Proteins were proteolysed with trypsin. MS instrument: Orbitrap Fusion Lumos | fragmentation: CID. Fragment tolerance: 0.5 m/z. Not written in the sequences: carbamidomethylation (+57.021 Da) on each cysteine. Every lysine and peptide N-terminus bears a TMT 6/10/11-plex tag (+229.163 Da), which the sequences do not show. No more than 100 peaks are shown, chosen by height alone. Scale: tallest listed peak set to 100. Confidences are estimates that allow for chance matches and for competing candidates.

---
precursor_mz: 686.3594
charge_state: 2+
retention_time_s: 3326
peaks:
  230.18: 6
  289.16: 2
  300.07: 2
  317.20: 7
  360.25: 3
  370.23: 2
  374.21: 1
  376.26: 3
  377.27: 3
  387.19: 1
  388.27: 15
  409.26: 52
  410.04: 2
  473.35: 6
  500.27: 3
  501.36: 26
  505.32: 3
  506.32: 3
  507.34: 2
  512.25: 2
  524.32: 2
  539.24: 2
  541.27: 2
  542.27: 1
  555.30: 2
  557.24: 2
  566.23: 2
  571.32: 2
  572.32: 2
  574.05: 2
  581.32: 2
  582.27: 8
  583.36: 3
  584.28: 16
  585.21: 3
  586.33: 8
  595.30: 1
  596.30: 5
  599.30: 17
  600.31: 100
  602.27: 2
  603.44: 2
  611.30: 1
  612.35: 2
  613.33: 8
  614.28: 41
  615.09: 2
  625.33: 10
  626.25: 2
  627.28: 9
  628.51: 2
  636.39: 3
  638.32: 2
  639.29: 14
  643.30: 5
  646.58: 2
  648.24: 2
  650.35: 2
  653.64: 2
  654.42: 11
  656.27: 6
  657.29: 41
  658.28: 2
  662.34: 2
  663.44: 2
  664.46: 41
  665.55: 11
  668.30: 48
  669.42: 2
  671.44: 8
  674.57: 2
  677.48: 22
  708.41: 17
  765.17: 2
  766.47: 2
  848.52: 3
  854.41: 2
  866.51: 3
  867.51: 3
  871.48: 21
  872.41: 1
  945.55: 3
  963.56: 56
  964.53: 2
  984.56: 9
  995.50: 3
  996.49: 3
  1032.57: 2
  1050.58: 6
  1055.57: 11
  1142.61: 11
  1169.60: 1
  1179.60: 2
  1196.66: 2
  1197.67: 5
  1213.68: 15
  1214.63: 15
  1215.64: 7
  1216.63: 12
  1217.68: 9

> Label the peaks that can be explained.
y3 +SFR at 409.26, y4 +D at 524.32, y6 +PS at 708.41, y7 +Y at 871.48, y8 +I at 984.56, y9 +A at 1055.57, b1 +S at 317.20, b2 +A at 388.27, b3 +I at 501.36, b4 +Y at 664.46, b6 +PS at 848.52, b7 +D at 963.56, b8 +S at 1050.58, b9 +F at 1197.67, y4-H2O at 506.32, b7-H2O at 945.55, a2 at 360.25, a3 at 473.35, a4 at 636.39, precursor-H2O^2 at 677.48, b4 iso1 at 665.55, y7 iso1 at 872.41, b7 iso1 at 964.53

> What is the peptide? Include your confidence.
SAIYPSDSFR (confidence 0.99)

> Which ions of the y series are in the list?
y3, y4, y6, y7, y8 and y9.

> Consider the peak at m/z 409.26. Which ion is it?
m/z 409.26 corresponds to y3, i.e. the last 3 residues (SFR), charge 1+.

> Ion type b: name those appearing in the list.
b1, b2, b3, b4, b6, b7, b8 and b9.

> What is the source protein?
Rho guanine nucleotide exchange factor 2 (ARHGEF2, Q92974), residues 122 to 131.